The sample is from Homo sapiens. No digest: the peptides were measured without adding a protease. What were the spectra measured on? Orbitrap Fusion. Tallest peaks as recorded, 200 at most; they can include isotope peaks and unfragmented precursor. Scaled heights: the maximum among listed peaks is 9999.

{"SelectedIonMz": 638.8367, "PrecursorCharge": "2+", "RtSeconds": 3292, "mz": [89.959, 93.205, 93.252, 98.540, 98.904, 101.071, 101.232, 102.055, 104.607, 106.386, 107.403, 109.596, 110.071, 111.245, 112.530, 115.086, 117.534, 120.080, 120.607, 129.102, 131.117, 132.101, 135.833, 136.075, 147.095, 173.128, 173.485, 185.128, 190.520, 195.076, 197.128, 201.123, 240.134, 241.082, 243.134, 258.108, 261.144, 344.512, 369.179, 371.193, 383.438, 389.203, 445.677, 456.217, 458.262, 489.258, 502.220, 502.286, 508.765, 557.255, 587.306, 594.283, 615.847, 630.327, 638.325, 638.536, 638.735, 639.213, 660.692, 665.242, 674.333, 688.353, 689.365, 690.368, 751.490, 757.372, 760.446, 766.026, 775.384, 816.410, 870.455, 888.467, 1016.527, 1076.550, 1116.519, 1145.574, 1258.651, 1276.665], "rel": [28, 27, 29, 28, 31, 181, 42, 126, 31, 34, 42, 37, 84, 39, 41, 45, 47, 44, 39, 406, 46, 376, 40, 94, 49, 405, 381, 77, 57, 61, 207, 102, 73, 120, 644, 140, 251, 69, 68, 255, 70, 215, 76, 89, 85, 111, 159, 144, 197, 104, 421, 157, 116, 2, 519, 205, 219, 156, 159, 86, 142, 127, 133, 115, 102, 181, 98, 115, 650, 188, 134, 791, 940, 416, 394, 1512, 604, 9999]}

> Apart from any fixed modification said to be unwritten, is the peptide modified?
No modifications to list.

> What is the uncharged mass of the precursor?
Neutral mass: 1275.659 Da; formula: (m/z − 1.00728) × 2.

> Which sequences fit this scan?
SLKEESTLQEL
Est. probability: 99%

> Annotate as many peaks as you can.
101.071	imm(Q)
102.055	imm(E)
132.101	y1
173.128	a2
201.123	b2
243.134	y2-18
261.144	y2
371.193	y3-18
389.203	y3
458.262	b4
502.286	y4
508.765	b9^2
587.306	b5
630.327	prec-17^2
674.333	b6
757.372	b7-18
775.384	b7
870.455	b8-18
888.467	b8
1016.527	b9
1076.550	y9
1145.574	b10
1276.665	prec

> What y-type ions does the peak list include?
y1, y2, y3, y4 and y9.

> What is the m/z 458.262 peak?
m/z 458.262: b4, the first 4 residues (SLKE), charge 1+.

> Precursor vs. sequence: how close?
The mass error is +2.4 ppm, as the calculated m/z is 638.8352.